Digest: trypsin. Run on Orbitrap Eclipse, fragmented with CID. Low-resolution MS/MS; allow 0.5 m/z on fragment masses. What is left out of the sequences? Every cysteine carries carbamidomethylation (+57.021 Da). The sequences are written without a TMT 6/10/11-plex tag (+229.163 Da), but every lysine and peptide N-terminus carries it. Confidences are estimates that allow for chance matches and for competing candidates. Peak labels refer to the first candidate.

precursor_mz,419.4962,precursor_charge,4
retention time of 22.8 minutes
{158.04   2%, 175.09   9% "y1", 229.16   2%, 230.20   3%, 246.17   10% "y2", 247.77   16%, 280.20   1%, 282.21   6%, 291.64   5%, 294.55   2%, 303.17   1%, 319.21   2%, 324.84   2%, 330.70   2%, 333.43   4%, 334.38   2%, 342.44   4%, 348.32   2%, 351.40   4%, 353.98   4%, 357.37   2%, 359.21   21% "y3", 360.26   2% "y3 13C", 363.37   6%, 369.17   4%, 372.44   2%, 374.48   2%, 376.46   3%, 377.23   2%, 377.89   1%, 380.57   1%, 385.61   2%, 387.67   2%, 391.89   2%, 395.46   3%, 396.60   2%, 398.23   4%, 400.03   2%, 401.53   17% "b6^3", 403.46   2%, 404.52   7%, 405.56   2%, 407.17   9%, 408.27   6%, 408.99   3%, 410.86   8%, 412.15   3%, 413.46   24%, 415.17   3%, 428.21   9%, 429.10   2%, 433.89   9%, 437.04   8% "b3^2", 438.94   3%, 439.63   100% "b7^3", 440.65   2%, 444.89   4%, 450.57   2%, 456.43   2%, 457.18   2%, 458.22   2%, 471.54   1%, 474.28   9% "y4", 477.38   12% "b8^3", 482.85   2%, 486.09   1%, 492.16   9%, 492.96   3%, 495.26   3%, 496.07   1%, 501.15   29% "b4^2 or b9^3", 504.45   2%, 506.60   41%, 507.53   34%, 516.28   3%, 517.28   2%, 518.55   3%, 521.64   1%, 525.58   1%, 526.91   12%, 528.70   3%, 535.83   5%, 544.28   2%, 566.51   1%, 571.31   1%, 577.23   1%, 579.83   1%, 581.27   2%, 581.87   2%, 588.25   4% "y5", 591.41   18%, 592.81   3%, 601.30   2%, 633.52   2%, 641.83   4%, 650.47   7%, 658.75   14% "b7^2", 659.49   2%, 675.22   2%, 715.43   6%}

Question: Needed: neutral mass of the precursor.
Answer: The calculation (m/z − 1.00728) × 4 returns 1673.956 Da.

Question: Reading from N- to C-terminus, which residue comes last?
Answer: R, that is, arginine.

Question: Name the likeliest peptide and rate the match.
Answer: KREQSNDIAR (very strong, 99%)

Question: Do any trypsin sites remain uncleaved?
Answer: Missed cleavages: 2; C-terminal to K1 and R2.

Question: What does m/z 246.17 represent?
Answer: You are looking at y2 at m/z 246.17, which corresponds to the last 2 residues (AR), charge 1+.

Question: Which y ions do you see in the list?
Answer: y1, y2, y3, y4 and y5.

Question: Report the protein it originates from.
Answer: Chromobox protein homolog 5 (Cbx5, Q61686), residues 106 to 115.